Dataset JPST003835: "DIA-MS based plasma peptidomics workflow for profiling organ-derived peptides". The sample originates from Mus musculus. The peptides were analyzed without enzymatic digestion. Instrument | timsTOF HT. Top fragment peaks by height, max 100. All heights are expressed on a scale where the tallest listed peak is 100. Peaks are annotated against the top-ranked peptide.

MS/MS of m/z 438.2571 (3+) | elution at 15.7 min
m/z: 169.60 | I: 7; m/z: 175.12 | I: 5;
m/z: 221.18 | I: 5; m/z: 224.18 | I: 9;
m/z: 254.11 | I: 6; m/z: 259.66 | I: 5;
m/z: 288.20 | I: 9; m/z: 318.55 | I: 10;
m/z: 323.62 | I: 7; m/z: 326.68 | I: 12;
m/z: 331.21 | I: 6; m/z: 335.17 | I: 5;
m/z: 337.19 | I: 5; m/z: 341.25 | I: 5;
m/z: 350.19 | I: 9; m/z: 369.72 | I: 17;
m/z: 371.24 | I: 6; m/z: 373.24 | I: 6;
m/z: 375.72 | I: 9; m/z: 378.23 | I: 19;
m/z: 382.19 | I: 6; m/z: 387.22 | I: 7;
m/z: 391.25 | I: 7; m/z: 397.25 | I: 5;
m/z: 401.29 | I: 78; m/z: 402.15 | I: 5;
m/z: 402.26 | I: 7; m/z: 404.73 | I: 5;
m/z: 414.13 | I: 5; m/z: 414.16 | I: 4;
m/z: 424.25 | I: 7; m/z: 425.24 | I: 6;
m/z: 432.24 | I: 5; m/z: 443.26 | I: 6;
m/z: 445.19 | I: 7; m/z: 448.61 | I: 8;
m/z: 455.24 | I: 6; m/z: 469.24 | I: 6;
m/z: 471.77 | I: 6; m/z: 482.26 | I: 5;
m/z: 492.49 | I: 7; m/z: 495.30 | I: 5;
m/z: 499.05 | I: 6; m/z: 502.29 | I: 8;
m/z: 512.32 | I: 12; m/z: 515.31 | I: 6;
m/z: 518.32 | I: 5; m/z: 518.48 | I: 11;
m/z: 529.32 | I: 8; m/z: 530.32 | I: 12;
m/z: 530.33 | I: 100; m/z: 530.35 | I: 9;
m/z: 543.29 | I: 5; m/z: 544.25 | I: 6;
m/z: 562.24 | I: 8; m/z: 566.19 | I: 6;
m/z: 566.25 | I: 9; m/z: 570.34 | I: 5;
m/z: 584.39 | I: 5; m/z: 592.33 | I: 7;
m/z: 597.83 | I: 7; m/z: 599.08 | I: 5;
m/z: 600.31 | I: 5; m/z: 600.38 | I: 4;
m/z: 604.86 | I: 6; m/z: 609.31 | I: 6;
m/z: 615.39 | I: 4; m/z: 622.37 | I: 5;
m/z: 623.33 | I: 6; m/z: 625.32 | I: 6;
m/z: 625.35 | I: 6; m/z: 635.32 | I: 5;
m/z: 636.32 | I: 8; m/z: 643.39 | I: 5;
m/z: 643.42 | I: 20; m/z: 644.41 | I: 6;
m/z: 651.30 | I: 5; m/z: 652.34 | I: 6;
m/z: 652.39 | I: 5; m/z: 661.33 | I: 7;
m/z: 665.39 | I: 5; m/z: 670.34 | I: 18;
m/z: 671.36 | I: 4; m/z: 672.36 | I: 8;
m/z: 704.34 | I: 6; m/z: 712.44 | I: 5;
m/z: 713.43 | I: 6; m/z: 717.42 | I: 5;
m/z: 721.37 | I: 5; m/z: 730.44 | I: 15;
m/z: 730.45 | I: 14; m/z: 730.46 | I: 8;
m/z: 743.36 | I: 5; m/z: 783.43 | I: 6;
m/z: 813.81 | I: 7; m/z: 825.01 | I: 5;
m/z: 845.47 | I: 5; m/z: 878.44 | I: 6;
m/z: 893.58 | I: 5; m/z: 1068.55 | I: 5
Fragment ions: y2 +IR 288.20, y3 +L 401.29, y4 +E 530.33, y5 +L 643.42, y6 +S 730.44, y7 +D 845.47, y8 2+ +P 471.77, b3 +KKN 371.24, b6 +PDS 670.34, b7 +L 783.43, y4-H2O 512.32, y6-H2O 712.44, y6-NH3 713.43, b6-H2O 652.34, internal NPDS 414.16, internal DSLE 445.19
ID: KKNPDSLELIR
Probability correct: 0.99
Other contenders: none found
Mods: none | Molecular formula: C57H101N17O18 | Error: -1.2 ppm | Share of listed intensity explained: 35% | Protein match: Argininosuccinate lyase (Asl, Q91YI0) | Species: Mus musculus